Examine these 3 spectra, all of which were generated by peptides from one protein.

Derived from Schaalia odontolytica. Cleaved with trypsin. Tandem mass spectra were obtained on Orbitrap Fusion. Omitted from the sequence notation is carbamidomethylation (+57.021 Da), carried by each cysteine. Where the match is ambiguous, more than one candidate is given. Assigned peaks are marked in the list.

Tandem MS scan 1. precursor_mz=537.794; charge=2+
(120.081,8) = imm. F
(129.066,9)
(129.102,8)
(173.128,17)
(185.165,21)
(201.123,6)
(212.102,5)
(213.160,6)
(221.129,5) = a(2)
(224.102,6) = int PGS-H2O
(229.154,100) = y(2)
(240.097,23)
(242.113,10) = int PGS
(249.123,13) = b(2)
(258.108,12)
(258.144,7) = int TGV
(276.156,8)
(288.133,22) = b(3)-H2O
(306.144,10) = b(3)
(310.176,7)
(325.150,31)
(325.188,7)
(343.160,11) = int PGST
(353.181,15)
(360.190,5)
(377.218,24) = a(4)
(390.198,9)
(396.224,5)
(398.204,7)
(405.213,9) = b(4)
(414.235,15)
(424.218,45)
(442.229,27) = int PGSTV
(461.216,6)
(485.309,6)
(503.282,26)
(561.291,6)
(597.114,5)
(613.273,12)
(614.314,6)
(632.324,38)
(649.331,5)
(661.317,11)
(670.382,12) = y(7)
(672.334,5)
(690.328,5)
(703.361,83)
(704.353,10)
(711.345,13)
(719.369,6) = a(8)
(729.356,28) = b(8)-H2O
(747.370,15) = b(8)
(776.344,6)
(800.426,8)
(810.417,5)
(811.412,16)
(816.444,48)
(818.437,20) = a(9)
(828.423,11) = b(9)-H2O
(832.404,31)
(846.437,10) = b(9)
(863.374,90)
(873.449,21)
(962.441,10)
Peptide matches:
- FTGVPGSTVPL (prob. 0.99)

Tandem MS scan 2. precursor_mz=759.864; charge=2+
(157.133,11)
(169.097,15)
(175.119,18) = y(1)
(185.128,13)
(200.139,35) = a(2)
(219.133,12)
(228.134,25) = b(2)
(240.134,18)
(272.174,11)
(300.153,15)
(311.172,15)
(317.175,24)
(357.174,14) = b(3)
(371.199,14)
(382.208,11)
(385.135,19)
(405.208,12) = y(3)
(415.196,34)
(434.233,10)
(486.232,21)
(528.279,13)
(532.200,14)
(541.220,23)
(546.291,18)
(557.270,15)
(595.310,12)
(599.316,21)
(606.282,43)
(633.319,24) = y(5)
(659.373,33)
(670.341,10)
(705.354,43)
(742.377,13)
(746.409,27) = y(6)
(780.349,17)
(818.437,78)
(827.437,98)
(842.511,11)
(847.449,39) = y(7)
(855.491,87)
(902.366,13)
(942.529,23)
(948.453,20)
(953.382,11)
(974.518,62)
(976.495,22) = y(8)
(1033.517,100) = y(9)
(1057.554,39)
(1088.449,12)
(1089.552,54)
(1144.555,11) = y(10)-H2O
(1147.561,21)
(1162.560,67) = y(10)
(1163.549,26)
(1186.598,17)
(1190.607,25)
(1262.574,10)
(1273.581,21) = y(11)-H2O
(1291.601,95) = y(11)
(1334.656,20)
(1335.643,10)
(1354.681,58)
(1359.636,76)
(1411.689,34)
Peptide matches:
- NLEEGETLEVTER (prob. 0.99)

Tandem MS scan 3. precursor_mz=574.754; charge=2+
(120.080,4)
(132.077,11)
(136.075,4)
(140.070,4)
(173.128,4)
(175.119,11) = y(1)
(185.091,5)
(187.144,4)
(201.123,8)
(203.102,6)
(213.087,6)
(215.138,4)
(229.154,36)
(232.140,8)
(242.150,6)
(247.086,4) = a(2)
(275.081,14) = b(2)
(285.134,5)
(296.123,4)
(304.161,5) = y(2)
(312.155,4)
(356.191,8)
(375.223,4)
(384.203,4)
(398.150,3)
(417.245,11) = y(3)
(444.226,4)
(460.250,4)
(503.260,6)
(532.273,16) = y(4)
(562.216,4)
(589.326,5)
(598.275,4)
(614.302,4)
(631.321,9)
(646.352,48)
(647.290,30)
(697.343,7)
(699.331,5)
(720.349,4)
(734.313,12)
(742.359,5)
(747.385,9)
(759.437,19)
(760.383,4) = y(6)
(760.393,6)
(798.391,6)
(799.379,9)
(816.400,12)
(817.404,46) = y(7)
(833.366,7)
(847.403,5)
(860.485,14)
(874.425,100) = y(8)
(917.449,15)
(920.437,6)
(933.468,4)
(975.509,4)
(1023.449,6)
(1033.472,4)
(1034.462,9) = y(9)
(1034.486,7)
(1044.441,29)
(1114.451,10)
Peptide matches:
- NCGGIDDLER (prob. 0.99)

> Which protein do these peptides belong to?
ATP synthase subunit beta (atpD, A0A857A8Q1).

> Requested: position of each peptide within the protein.
NLEEGETLEVTER (112-124), FTGVPGSTVPL (429-439), NCGGIDDLER (464-473).

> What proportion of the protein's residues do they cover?
34 of its 482 residues (7%).